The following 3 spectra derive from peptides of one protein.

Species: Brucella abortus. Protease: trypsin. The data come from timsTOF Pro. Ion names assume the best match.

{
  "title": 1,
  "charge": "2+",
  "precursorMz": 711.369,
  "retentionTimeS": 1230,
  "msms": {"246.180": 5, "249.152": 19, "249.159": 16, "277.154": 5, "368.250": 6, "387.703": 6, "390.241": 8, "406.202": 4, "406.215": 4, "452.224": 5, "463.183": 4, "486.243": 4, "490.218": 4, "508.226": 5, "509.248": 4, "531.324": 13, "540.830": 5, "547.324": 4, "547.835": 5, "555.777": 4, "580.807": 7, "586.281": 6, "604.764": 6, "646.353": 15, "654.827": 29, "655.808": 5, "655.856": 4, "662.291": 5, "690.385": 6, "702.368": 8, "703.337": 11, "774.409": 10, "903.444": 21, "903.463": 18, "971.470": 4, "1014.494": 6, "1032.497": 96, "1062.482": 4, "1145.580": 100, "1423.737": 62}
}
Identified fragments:
246.18 → y2
249.16 → a2
277.15 → b2
387.70 → y6(2+)
390.24 → b3
452.22 → y7(2+)
531.32 → y4
646.35 → y5
654.83 → y10(2+)
702.37 → prec-18(2+)
774.41 → y6
903.44 → y7
1014.49 → y8-18
1032.50 → y8
1145.58 → y9
Best match: LYLEEQDERVK (99%)

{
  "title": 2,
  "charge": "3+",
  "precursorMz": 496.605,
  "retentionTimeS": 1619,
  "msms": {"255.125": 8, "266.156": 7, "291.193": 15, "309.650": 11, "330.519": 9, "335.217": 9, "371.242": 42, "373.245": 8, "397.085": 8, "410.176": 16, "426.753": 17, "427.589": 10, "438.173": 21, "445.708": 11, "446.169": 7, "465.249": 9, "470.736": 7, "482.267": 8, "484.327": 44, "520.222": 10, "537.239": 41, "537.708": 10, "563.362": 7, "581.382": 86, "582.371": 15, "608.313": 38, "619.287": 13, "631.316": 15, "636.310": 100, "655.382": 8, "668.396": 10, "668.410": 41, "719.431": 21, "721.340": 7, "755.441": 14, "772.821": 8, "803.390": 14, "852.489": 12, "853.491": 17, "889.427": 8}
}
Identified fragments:
291.19 → y5(2+)
309.65 → b6-18(2+)
371.24 → y3
410.18 → a4
426.75 → y8(2+)
438.17 → b4
445.71 → b9-17(2+)
465.25 → internal-HEVV
484.33 → y4
520.22 → b5-17
537.24 → b5
581.38 → y5
608.31 → a6
619.29 → b6-17
636.31 → b6
668.41 → y6
755.44 → y7
852.49 → y8
889.43 → b9-18
Best match: NGHEVVPSSPLVPR (99%)

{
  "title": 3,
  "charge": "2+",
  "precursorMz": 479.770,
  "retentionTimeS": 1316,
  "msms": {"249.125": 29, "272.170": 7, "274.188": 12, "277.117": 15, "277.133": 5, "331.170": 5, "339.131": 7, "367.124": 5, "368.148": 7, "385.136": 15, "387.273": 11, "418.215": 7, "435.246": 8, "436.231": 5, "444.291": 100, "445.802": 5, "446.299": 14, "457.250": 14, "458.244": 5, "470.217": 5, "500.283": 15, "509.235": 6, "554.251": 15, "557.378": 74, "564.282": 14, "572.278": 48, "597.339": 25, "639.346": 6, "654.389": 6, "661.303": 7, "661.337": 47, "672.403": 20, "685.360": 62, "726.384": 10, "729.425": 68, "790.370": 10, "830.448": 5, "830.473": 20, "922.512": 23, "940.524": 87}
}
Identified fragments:
274.19 → y2
385.14 → b4-17
387.27 → y3
444.29 → y4
554.25 → b6-18
557.38 → y5
654.39 → y6-18
672.40 → y6
685.36 → b7
729.43 → y7
830.47 → y8
Best match: QTGDIGLVR (99%)

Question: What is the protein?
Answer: Alanine--tRNA ligase (alaS, Q57CU0).

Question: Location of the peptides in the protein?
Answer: NGHEVVPSSPLVPR (18-31), QTGDIGLVR (683-691), LYLEEQDERVK (715-725).

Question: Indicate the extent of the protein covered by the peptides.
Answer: 4%, that is 34 of 885 residues.